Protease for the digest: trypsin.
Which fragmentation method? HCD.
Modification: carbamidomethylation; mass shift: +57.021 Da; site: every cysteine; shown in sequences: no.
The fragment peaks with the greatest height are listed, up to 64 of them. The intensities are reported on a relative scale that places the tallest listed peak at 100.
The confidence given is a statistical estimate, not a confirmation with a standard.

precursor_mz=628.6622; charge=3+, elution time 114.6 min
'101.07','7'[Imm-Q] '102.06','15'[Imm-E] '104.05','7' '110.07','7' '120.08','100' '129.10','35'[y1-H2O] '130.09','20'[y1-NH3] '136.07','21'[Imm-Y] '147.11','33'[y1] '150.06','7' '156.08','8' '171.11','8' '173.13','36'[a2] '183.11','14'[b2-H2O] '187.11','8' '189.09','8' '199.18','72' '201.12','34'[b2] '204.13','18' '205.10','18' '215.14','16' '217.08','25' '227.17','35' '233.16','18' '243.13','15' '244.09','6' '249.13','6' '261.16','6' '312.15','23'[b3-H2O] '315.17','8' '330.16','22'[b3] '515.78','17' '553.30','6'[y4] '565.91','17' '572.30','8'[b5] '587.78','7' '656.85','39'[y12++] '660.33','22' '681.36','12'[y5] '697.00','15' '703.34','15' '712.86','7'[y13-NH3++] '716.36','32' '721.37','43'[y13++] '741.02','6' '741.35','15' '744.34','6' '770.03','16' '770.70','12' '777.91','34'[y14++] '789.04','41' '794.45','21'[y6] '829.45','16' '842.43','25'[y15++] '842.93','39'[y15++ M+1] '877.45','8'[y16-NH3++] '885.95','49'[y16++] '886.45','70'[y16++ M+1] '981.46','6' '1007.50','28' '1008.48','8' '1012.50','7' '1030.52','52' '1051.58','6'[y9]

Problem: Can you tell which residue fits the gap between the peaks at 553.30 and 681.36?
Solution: The residue mass of glutamine (Q) is 128.06, which matches the gap of 128.06.

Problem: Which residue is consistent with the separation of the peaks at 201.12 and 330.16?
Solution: A difference of 129.04 is observed; it matches glutamate (E), residue mass 129.04.

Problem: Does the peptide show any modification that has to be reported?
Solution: None to report.

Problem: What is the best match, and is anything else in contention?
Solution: ISELESSSSAVLQRYSK, probability 99%

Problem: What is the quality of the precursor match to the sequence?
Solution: Since the calculated m/z is 628.6618, the error works out to +0.6 ppm.

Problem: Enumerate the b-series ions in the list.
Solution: b2, b3 and b5.

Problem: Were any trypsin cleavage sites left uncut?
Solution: Yes, 1: after R14.

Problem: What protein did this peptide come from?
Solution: A-kinase anchor protein 7 isoforms alpha and beta (AKAP7, O43687), residues 16 to 32.